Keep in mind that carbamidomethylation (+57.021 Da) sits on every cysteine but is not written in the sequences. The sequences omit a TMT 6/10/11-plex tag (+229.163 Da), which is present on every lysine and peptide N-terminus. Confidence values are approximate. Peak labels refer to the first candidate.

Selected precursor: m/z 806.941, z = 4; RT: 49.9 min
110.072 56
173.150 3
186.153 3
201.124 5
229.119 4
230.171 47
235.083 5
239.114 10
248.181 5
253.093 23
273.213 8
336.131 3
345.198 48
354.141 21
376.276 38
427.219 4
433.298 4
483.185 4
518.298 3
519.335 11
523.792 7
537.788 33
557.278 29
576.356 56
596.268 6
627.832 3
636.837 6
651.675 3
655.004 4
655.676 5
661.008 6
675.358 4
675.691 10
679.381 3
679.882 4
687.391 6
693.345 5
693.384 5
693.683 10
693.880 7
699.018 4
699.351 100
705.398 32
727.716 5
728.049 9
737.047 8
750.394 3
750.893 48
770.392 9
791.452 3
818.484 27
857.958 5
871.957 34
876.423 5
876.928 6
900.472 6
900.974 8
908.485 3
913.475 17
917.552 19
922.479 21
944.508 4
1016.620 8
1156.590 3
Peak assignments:
y1 +K 376.276
y2 +E(me) 519.335
y3 +G 576.356
y4 +E 705.398
y5 +I 818.484
y6 +V 917.552
y7 +V 1016.620
b1 +D 345.198
b3 +PD 557.278
b5++ +CK 537.788
b7++ +PT 636.837
b8++ +I 693.384
b9++ +D 750.893
b11++ +LE 871.957
b12++ +T 922.479
b13+++ +H 661.008
b14+++ +D 699.351
b15+++ +I 737.047
y4-H2O 687.391
b7-H2O++ 627.832
b12-H2O++ 913.475
int(ID-CO) 201.124
int(ID) 229.119
int(TH) 239.114
int(HD) 253.093
int(THD-H2O) 336.131
int(THD) 354.141
int(PTID) 427.219
int(ETHD) 483.185
int(CK) 518.298
imm H 110.072
whole tag 230.171
b8++ iso1 693.880
Rank 1: DPDCKPTIDLETHDIVVIEGE(me)K
Probability correct: 90%
PTMs: methylation on E21; Chemical formula: C133[13C]12H237N30[15N]3O46S; Calculated mass: 3223.7255 Da; Backbone bonds with an ion: 17 of 21; Source protein: Titin (Ttn, A2ASS6); Residues: 16171-16192; Residues the ladder does not order: P2-D3, C4-K5, P6-T7, L10-E11

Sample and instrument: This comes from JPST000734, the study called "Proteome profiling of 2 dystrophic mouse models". The sample derives from Mus musculus. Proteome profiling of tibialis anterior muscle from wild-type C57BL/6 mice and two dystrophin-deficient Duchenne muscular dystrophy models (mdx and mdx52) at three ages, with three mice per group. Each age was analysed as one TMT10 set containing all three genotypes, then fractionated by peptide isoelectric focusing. Recorded for this sample: strain: C57BL/6 background; material: tibialis anterior muscle; health: mixed: healthy and Duchenne muscular dystrophy models; time: 80 weeks of age; multiplexed genotypes: wild type, mdx, mdx52 (3 mice each); fraction: IEF fraction 27. Proteins were proteolysed with trypsin. Run on Q Exactive, fragmented with HCD.